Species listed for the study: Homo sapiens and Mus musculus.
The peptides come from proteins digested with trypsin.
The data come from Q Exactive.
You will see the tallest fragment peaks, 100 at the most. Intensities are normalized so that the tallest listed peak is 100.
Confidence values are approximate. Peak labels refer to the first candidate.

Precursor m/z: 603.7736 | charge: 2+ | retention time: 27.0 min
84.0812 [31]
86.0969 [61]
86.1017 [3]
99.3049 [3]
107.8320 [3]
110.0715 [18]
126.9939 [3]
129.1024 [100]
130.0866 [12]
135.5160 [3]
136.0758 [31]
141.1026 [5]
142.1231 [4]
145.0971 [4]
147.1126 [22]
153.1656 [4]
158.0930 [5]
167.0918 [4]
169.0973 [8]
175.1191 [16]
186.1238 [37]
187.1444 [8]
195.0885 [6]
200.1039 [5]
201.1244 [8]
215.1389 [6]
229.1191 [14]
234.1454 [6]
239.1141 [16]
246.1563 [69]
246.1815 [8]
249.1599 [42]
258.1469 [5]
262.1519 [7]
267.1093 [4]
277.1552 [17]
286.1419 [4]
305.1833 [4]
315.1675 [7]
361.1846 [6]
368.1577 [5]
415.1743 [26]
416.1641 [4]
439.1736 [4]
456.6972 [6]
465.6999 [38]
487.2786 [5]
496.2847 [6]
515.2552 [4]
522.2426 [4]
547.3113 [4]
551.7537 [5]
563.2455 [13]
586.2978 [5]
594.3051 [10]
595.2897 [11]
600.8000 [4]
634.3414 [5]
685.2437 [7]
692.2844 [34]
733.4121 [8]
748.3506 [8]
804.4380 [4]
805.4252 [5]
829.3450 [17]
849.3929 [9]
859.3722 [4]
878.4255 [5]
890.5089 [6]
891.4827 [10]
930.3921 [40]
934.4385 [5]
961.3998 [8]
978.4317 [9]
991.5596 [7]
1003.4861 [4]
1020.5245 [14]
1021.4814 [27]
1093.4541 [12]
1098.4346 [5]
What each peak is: immonium L/I 86.0969, immonium H 110.0715, immonium Y 136.0758, y1-17 158.0930, y1 175.1191, internal IT-28 187.1444, internal IT 215.1389, internal TH 239.1141, y2 246.1563, a2 249.1599, internal HE 267.1093, b2 277.1552, y3 361.1846, internal THE 368.1577, y7^2+ 415.1743, y8-18^2+ 456.6972, y8^2+ 465.6999, y9^2+ 522.2426, y5 563.2455, y6 692.2844, y7 829.3450, y8 930.3921, b8 961.3998
Best hit: YITHESDDAR (very strong, 99%)
Modified residues: none
Monoisotopic mass: 1205.5313 Da
Error: +1.1 ppm
Backbone bonds with an ion: 8 of 9
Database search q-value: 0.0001
Neutral mass: 1205.533 Da